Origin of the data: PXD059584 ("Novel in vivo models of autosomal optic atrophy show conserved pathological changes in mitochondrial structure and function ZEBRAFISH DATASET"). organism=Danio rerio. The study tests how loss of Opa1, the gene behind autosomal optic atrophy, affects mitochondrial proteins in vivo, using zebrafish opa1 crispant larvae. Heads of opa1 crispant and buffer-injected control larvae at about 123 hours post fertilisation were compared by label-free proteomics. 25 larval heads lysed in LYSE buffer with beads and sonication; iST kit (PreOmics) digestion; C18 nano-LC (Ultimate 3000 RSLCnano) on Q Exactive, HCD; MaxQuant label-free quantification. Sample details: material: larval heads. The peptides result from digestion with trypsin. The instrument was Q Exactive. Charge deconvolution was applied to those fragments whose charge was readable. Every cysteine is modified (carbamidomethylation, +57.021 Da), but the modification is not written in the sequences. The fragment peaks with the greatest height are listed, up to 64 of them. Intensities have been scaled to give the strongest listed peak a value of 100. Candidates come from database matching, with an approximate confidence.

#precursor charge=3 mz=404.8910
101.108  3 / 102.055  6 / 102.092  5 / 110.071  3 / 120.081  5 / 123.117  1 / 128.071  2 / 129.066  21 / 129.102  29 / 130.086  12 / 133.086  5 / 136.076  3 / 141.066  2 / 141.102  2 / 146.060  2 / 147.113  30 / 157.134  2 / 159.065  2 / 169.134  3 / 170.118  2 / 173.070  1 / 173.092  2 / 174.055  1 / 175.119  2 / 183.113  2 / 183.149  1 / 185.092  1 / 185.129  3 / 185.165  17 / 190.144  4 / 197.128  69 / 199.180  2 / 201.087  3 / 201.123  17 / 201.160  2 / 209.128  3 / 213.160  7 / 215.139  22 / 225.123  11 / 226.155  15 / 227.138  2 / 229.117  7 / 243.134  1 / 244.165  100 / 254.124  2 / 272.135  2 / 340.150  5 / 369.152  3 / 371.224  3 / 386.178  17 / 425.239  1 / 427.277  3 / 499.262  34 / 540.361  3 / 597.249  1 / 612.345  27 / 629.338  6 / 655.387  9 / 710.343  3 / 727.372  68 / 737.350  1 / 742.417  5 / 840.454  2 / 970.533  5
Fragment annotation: y1 +K 147.113 | y2 +P 244.165 | y5 +NRD 629.338 | y6 +I 742.417 | y8 +DL 970.533 | b2 +EI 243.134 | y1-H2O 129.102 | y1-NH3 130.086 | y2-H2O 226.155 | y2-NH3 227.138 | b2-H2O 225.123 | b3-H2O 340.150 | a1 102.055 | a2 215.139 | int. NRD 386.178 | int. INRD 499.262 | imm. K 101.108
Top candidate: EIDLINRDPK, firm, 99%
Mods: none | Calculated monoisotopic mass: 1211.6510 Da | Share of listed intensity explained: 48% | Bond coverage: 5 of 9 | Taxon: Danio rerio | Observed mass: 1211.651 Da | Residues whose order the peaks leave open: E1-I2, D3-L4, N6-D8